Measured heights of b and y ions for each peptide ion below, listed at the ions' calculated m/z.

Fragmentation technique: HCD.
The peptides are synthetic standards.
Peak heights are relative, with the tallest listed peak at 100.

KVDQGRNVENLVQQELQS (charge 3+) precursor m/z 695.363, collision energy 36
106.050 [20] <y1>
228.171 [17] <b2>
234.108 [36] <y2>
343.198 [12] <b3>
347.193 [5] <y3>
449.249 [3] <b8^2+>
513.770 [10] <b9^2+>
528.278 [2] <b5>
570.791 [56] <b10^2+>
627.333 [100] <b11^2+>
676.868 [73] <b12^2+>
740.897 [46] <b13^2+>
798.422 [10] <b7>
804.926 [27] <b14^2+>
869.448 [34] <b15^2+>
897.490 [7] <b8>
925.990 [5] <b16^2+>
1026.533 [11] <b9>
1140.576 [5] <b10>
1253.660 [7] <b11>
1352.728 [10] <b12>

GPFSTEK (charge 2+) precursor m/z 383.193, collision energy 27
147.113 [13] <y1>
155.081 [46] <b2>
276.155 [8] <y2>
302.150 [4] <b3>
306.155 [2] <y5^2+>
354.682 [52] <y6^2+>
377.203 [14] <y3>
464.235 [51] <y4>
611.304 [100] <y5>
708.356 [2] <y6>

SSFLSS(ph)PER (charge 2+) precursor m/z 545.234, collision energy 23
175.071 [16] <b2>
175.119 [7] <y1>
322.140 [41] <b3>
384.668 [5] <y6^2+>
401.214 [20] <y3>
435.224 [18] <b4>
458.202 [58] <y7^2+>
501.718 [6] <y8^2+>
522.256 [5] <b5>
568.213 [20] <y4>
655.245 [100] <y5>
768.329 [61] <y6>
915.397 [28] <y7>

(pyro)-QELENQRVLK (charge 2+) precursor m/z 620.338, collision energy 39
147.113 [91] <y1>
241.082 [36] <b2>
260.197 [42] <y2>
322.216 [1] <y5^2+>
354.166 [54] <b3>
359.265 [10] <y3>
379.238 [12] <y6^2+>
441.209 [5] <b7^2+>
443.759 [9] <y7^2+>
483.209 [12] <b4>
500.301 [8] <y8^2+>
515.366 [33] <y4>
597.251 [6] <b5>
643.425 [45] <y5>
725.310 [7] <b6>
757.468 [100] <y6>
881.411 [96] <b7>
886.510 [71] <y7>
980.480 [26] <b8>
999.595 [11] <y8>
1093.564 [13] <b9>

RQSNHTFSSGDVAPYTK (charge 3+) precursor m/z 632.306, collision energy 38
147.113 [37] <y1>
248.160 [85] <y2>
285.167 [3] <b2>
312.154 [56] <b5^2+>
362.678 [43] <b6^2+>
372.199 [5] <b3>
411.224 [14] <y3>
436.212 [11] <b7^2+>
479.728 [11] <b8^2+>
486.242 [100] <b4>
508.277 [92] <y4>
523.244 [4] <b9^2+>
551.755 [3] <b10^2+>
579.314 [24] <y5>
609.268 [93] <b11^2+>
623.301 [36] <b5>
636.809 [3] <y12^2+>
658.803 [16] <b12^2+>
678.382 [8] <y6>
694.321 [8] <b13^2+>
724.349 [8] <b6>
793.409 [3] <y7>
850.430 [5] <y8>
871.417 [5] <b7>
937.463 [5] <y9>
1024.495 [9] <y10>
1217.529 [9] <b11>
1316.598 [2] <b12>